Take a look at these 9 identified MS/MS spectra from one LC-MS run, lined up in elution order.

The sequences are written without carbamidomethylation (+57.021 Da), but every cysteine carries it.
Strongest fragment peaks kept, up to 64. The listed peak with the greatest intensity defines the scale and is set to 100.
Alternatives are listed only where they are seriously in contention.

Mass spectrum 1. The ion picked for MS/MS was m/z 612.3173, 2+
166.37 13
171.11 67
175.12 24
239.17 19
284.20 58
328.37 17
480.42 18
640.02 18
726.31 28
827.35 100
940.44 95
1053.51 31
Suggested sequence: VALLTDESYGR (confident, 99%)
Mods: none | Monoisotopic mass: 1222.6194 Da | Mass error: +0.6 ppm | Source protein: Probable Resistance-Nodulation-Cell Division (RND) efflux membrane fusion protein (PA3523, Q9HY86) | Taxon: Pseudomonas aeruginosa | Stretches of unproven order: V1-A2, D6-G10
Fragment ions: 171.11 b2; 175.12 y1; 284.20 b3; 726.31 y6; 827.35 y7; 940.44 y8; 1053.51 y9

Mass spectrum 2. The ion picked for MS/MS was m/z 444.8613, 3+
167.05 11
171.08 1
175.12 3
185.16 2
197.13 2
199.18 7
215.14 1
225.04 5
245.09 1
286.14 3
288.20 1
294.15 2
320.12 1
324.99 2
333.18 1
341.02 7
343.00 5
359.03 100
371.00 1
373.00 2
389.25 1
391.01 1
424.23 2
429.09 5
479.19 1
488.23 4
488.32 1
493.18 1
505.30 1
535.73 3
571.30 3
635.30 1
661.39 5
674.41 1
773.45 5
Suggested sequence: TNFGDYFGHM[Oxidation]K (probable, 90%)
Mods: oxidation on M10 | Monoisotopic mass: 1331.5605 Da | Mass error: +1.2 ppm | Source protein: Glutathione hydrolase proenzyme (ggt, Q9I406) | Taxon: Pseudomonas aeruginosa | Stretches of unproven order: T1-Y6, G8-H9, M10-K11
Fragment ions: 294.15 y2; 424.23 y4-CH4SO; 488.23 y4; 571.30 y5-CH4SO; 635.30 y5

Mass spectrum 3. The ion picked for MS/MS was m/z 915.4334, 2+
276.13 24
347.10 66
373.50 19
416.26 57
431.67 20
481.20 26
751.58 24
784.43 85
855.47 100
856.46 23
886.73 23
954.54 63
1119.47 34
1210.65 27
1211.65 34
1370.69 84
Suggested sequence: DACICGQAVAPVGDGIAR (probable, 90%)
Mods: only the fixed ones | Monoisotopic mass: 1828.8560 Da | Mass error: -2.1 ppm | Source protein: SUI1 domain-containing protein (PA4840, Q9HUX0) | Taxon: Pseudomonas aeruginosa | Stretches of unproven order: D1-C3, G6-A8, P11-D14, G15-R18
Fragment ions: 347.10 b3; 416.26 y4; 784.43 y8; 855.47 y9; 954.54 y10; 1210.65 y13; 1211.65 y13 isotope; 1370.69 y14

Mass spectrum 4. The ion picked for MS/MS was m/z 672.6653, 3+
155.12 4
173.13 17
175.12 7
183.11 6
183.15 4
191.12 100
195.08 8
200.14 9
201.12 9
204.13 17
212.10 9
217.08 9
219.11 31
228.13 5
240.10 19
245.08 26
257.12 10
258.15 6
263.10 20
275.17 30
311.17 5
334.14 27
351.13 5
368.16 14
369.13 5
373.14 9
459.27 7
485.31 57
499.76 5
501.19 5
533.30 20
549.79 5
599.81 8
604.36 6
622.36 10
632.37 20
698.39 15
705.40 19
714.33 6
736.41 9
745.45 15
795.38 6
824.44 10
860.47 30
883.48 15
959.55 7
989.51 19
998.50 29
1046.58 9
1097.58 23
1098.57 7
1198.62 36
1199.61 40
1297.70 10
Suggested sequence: AFDEQQVTVDFNHPLAGK (confident, 99%)
Mods: none | Monoisotopic mass: 2014.9749 Da | Mass error: -0.4 ppm | Source protein: Peptidyl-prolyl cis-trans isomerase (PA4558, Q9HVM6) | Taxon: Pseudomonas aeruginosa | Stretches of unproven order: A1-F2, E4-Q6, P14-L15, G17-K18
Fragment ions: 173.13 int VT-CO; 183.11 int VT-H2O; 191.12 a2; 200.14 int QV-CO; 201.12 int VT; 204.13 y2; 217.08 int DE-CO; 219.11 b2; 228.13 int QV; 245.08 int DE; 257.12 int QQ; 258.15 y3-NH3; 263.10 int FD; 275.17 y3; 334.14 b3; 373.14 int DEQ; 485.31 y5; 499.76 y9^2; 501.19 int DEQQ; 599.81 y11^2; 622.36 y6; 736.41 y7; 883.48 y8; 998.50 y9; 1097.58 y10; 1198.62 y11; 1297.70 y12

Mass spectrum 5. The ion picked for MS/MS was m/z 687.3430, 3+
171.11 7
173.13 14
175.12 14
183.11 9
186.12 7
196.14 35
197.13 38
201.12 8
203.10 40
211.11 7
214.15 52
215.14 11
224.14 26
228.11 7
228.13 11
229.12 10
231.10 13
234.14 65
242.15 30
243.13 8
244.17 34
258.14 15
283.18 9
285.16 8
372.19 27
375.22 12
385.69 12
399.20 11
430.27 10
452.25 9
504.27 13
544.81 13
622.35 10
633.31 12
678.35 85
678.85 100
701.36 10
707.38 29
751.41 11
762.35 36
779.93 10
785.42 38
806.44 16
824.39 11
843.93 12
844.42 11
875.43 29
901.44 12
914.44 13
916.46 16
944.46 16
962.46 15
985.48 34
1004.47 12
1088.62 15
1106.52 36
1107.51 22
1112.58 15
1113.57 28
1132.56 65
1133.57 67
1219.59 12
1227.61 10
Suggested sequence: INGNIGNSALGSSIEEEVEK (confident, 99%)
Mods: none | Monoisotopic mass: 2059.0069 Da | Mass error: +0.1 ppm | Source protein: Phosphomethylpyrimidine synthase (thiC, Q9HUJ2) | Taxon: Pseudomonas aeruginosa | Stretches of unproven order: I1-N2, I5-A9, G11-S12, V18-K20
Fragment ions: 211.11 b2-NH3; 228.13 b2; 258.14 y2-H2O; 285.16 b3; 375.22 y3; 399.20 b4; 504.27 y4; 633.31 y5; 762.35 y6; 824.39 b9-NH3; 875.43 y7; 944.46 y8-H2O; 962.46 y8; 1106.52 y10; 1219.59 y11

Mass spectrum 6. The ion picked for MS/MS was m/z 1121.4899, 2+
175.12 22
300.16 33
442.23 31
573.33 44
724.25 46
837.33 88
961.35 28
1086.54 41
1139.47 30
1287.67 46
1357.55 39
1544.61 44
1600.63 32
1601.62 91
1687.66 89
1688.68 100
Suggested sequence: AAIEGLSGGEYELDICNCDR (probable, 90%)
Mods: only the fixed ones | Monoisotopic mass: 2240.9678 Da | Mass error: -1.1 ppm | Source protein: Glutamate synthase [NADPH] large chain (gltB, Q9HUD5) | Taxon: Pseudomonas aeruginosa | Stretches of unproven order: A1-G5, G8-E10, Y11-D14, C16-D19
Fragment ions: 175.12 y1; 300.16 int IEG; 442.23 b5; 724.25 y5; 837.33 y6; 1357.55 y10; 1600.63 y13; 1687.66 y14

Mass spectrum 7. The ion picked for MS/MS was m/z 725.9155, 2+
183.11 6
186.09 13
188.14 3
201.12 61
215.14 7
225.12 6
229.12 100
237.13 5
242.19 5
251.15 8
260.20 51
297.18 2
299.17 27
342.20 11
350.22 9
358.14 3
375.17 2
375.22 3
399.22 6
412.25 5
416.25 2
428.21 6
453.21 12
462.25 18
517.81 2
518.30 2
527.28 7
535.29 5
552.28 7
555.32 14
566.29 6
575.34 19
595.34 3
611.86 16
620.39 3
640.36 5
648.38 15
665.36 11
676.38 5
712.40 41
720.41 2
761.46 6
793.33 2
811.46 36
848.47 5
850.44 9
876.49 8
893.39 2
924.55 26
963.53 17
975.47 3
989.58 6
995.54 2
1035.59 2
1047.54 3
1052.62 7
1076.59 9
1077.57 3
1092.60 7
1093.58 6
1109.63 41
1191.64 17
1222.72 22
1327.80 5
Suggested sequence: VELGQIVHLSDLK (confident, 99%)
Mods: none | Monoisotopic mass: 1449.8191 Da | Mass error: -1.8 ppm | Source protein: Large ribosomal subunit protein bL25 (rplY, Q9HVC4) | Taxon: Pseudomonas aeruginosa | Stretches of unproven order: L12-K13
Fragment ions: 186.09 int GQ; 201.12 a2; 229.12 b2; 237.13 int VH; 242.19 y2-H2O; 251.15 int HL; 260.20 y2; 299.17 int LGQ; 342.20 b3; 350.22 int IVH; 375.22 y3; 399.22 b4; 412.25 int LGQI; 428.21 int ELGQ; 453.21 int HLSD; 462.25 y4; 517.81 y9-H2O^2; 518.30 y9-NH3^2; 527.28 b5; 555.32 y10^2; 575.34 y5; 611.86 y11^2; 640.36 b6; 676.38 y12^2; 712.40 y6; 811.46 y7; 876.49 b8; 924.55 y8; 989.58 b9; 1092.60 y10-NH3; 1109.63 y10; 1191.64 b11; 1222.72 y11

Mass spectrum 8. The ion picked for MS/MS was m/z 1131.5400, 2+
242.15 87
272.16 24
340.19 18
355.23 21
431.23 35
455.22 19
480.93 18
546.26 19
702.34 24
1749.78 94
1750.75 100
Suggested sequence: LQLGTPELDDAEMFGVDAQGR (probable, 90%)
Mods: none | Monoisotopic mass: 2261.0634 Da | Mass error: +0.9 ppm | Source protein: Glucans biosynthesis glucosyltransferase H (opgH, Q9HUA6) | Taxon: Pseudomonas aeruginosa | Stretches of unproven order: L1-Q2, G4-T5, P6-F14, G15-V16, A18-R21
Fragment ions: 242.15 b2; 272.16 int LGT; 340.19 int PEL; 355.23 b3; 431.23 y4; 546.26 y5; 702.34 y7; 1749.78 y16

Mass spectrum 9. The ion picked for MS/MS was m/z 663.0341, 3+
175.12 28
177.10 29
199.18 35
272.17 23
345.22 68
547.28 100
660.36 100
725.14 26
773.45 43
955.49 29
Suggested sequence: ILAQDLENGFLLLSDLGR (probable, 90%)
Mods: none | Monoisotopic mass: 1986.0786 Da | Mass error: +0.9 ppm | Source protein: N-acetylmuramate/N-acetylglucosamine kinase (amgK, Q9I5U1) | Taxon: Pseudomonas aeruginosa | Stretches of unproven order: I1-L11, S14-D15, L16-G17
Fragment ions: 175.12 y1; 199.18 a2; 345.22 y3; 547.28 y5; 660.36 y6; 773.45 y7

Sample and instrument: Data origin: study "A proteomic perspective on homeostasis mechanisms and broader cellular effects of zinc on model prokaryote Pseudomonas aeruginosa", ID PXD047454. Source organism: Pseudomonas aeruginosa PAO1. Recorded for this sample: material: cells; medium: M9 minimal medium; time: 16 h (mid-log phase). Proteins were digested with trypsin. Spectrometer: Q Exactive.